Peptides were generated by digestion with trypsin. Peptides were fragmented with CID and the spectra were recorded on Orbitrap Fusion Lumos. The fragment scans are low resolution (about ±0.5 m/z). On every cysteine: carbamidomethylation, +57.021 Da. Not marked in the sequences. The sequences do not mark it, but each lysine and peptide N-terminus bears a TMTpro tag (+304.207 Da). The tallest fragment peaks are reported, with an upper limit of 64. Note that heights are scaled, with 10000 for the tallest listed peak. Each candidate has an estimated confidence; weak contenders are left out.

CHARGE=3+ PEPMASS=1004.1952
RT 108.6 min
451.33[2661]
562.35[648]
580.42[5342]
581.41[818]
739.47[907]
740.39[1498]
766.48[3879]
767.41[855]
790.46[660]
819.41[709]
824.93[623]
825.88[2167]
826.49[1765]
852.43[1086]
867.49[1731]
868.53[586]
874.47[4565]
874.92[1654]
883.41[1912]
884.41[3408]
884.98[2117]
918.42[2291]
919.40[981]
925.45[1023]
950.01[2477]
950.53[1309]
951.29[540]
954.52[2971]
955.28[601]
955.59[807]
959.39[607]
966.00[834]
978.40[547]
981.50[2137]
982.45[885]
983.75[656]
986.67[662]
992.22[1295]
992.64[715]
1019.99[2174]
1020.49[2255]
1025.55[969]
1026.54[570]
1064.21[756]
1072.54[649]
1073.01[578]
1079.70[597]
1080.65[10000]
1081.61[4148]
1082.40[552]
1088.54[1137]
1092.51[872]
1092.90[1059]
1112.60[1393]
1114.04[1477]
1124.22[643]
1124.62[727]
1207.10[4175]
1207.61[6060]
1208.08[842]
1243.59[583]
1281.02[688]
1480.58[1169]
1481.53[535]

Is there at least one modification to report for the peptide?
No, there is none to report.

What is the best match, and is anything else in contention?
YSALIEVPDGFTAVMSASTWEK, 0.99

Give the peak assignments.
451.33 [y1]; 580.42 [y2]; 766.48 [y3]; 867.49 [y4]; 954.52 [y5]; 1025.55 [y6]; 1112.60 [y7]; 1243.59 [y8]; 966.00 [y15++]; 739.47 [b4]; 852.43 [b5]; 981.50 [b6]; 1080.65 [b7]; 884.41 [b14++]; 950.01 [b15++]; 1072.54 [b18++]; 562.35 [y2-H2O]; 790.46 [b12-H2O++]; 825.88 [b13-H2O++]; 1114.04 [b19-H2O++]; 1207.61 [b20-H2O++]; 581.41 [y2 isotope]; 767.41 [y3 isotope]; 868.53 [y4 isotope]; 982.45 [b6 isotope]; 1026.54 [y6 isotope]; 1081.61 [b7 isotope]

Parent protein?
Aminopeptidase B (RNPEP, Q9H4A4), residues 191 to 212.

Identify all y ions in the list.
y1, y2, y3, y4, y5, y6, y7, y8 and y15.

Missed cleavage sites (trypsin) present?
There are none.